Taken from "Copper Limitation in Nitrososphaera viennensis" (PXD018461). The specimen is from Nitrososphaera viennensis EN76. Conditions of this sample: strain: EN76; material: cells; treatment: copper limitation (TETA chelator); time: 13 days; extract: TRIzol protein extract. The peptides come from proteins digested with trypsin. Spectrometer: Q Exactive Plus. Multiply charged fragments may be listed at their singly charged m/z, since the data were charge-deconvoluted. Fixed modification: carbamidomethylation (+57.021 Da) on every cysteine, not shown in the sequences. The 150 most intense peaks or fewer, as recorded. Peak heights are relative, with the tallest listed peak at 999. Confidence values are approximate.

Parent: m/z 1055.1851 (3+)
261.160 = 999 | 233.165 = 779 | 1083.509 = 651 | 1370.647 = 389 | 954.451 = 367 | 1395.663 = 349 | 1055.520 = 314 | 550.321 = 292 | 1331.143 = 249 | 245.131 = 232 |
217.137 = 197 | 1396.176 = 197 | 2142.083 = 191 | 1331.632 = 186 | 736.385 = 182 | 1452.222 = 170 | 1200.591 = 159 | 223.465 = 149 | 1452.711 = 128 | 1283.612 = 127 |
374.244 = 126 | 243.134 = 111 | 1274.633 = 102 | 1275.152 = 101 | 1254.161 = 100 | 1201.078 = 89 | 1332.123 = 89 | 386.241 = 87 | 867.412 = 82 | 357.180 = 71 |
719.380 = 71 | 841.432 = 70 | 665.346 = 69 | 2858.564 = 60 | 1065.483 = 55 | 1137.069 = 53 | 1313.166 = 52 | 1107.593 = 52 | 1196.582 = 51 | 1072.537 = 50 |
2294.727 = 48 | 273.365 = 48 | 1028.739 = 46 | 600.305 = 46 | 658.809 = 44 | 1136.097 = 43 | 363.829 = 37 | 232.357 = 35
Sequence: LFLENFEEPRELYISSIESMADSSTKK [99%]
Theoretical neutral mass: 3162.5431 Da; Error: -3.0 ppm; Cleavages seen: 13 of 26; Observed mass: 3162.533 Da; Stretches of unproven order: L1-F2, N5-F6, P9-I14, S19-M20, S23-K27
Fragment matches: 550.321 [y5] | 665.346 [y6] | 736.385 [y7] | 954.451 [y9] | 1083.509 [y10] | 1196.582 [y11] | 1283.612 [y12] | 1370.647 [y13] | 2142.083 [y19] | 1200.591 [y21^2+] | 1331.143 [y23^2+] | 1395.663 [y24^2+] | 1452.222 [y25^2+] | 261.160 [b2] | 374.244 [b3] | 1065.483 [y10-H2O] | 600.305 [b5-NH3] | 233.165 [a2] | 243.134 [int LE] | 357.180 [int LEN] | 1396.176 [y24^2+ 13C]